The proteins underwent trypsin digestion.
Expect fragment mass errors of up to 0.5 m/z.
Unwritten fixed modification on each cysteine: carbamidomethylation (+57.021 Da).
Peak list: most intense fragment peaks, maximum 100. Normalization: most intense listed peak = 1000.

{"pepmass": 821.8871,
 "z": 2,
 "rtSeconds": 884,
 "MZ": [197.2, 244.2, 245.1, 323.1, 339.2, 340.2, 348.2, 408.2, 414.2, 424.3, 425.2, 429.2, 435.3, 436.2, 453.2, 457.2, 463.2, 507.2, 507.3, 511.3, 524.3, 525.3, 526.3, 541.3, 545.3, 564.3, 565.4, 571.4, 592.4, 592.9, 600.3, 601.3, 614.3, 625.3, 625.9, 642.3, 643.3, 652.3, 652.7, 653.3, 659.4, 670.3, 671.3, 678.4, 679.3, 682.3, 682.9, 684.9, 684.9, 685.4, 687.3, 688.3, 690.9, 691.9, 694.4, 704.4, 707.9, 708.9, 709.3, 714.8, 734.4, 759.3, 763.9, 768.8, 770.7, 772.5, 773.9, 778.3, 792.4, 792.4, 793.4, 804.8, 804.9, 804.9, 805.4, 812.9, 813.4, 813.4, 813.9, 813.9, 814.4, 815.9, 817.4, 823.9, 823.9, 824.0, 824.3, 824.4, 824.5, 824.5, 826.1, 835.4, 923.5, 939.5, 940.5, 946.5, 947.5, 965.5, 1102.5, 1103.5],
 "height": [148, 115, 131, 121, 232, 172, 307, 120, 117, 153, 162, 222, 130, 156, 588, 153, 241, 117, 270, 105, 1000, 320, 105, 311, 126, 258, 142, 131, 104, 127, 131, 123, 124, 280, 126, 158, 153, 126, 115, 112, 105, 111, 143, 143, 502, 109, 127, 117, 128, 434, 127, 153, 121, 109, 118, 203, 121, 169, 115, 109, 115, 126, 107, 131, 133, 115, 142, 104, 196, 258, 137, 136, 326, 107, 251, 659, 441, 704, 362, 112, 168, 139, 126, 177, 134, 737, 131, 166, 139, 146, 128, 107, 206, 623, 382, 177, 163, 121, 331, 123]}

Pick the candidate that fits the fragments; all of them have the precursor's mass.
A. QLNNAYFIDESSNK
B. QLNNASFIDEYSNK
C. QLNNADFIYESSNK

Option A.

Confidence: 99%
Peak labels: 524.3 -> b5-NH3, 812.9 -> precursor-H2O++, 939.5 -> y8, 453.2 -> b4-NH3, 679.3 -> y6, 940.5 -> y8 13C, 1102.5 -> y9, 525.3 -> b5-NH3 13C, 541.3 -> b5, 348.2 -> y3, 564.3 -> y5, 792.4 -> y7, 339.2 -> b3-NH3, 704.4 -> b6, 946.5 -> b8-H2O, 793.4 -> y7 13C, 435.3 -> y4, 687.3 -> b6-NH3, 1103.5 -> y9 13C, 244.2 -> y2-NH3